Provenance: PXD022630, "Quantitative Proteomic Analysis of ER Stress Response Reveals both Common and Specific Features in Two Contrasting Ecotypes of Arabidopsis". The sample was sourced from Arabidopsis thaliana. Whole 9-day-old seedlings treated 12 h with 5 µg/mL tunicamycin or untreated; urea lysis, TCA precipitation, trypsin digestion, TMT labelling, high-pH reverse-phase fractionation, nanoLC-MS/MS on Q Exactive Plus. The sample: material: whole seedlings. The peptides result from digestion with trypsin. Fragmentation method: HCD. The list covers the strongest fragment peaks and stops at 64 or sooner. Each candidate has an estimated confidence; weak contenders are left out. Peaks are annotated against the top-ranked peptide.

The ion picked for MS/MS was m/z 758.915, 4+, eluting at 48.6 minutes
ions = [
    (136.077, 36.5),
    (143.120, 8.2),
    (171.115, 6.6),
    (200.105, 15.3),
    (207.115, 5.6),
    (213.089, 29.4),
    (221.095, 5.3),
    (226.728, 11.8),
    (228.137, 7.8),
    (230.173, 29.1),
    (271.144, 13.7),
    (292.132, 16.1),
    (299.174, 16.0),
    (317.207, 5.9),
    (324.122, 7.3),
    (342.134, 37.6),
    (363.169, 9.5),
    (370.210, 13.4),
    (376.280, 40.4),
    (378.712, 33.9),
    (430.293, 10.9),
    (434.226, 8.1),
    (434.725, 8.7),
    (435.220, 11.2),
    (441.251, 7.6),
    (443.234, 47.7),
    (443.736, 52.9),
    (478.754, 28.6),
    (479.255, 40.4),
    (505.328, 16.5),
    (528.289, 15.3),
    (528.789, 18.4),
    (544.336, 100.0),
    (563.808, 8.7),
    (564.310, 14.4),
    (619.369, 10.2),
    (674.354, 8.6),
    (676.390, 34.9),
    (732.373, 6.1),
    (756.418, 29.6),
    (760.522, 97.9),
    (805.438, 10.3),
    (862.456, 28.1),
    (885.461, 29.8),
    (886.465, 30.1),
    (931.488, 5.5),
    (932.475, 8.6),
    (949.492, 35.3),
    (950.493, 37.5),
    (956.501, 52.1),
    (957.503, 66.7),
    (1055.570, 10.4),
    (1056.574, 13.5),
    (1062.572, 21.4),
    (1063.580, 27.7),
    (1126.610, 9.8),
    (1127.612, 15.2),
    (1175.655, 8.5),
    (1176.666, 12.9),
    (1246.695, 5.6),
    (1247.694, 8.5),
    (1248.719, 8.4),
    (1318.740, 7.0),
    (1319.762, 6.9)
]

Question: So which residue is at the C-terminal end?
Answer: K = lysine.

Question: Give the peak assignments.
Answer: 376.28 = y1, 505.33 = y2, 619.37 = y3, 676.39 = y4, 805.44 = y5, 862.46 = y6, 949.49 = y7, 1062.57 = y8, 1175.66 = y9, 1246.70 = y10, 317.21 = b1, 430.29 = b2, 544.34 = b3, 756.42 = b5, 885.46 = b6, 956.50 = b7, 1055.57 = b8, 1126.61 = b9, 931.49 = y7-H2O, 200.11 = internal-GAA, 271.14 = internal-QAA, 292.13 = internal-AYG, 299.17 = internal-AVQ, 324.12 = internal-PDE-H2O, 342.13 = internal-PDE, 363.17 = internal-AYGA, 370.21 = internal-AAVQ, 136.08 = imm(Y), 230.17 = whole tag, 886.47 = b6 isotope, 950.49 = y7 isotope, 1056.57 = b8 isotope, 1063.58 = y8 isotope, 1247.69 = y10 isotope

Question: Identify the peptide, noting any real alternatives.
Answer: [TMT6plex]-SINPDEAVAYGAAVQAAILSGEGNEK[TMT6plex]
Assignment confidence: very strong, 99%

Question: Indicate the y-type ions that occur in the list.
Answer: y1, y2, y3, y4, y5, y6, y7, y8, y9 and y10.

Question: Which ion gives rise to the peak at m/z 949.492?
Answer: m/z 949.492 is due to y7, that is, the last 7 residues (SGEGNEK), charge 1+.

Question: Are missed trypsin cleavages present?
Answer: No, none.

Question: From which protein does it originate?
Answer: Heat shock 70 kDa protein 3 (HSP70-3, O65719), residues 368 to 393; number of other genes with the same peptide: 7.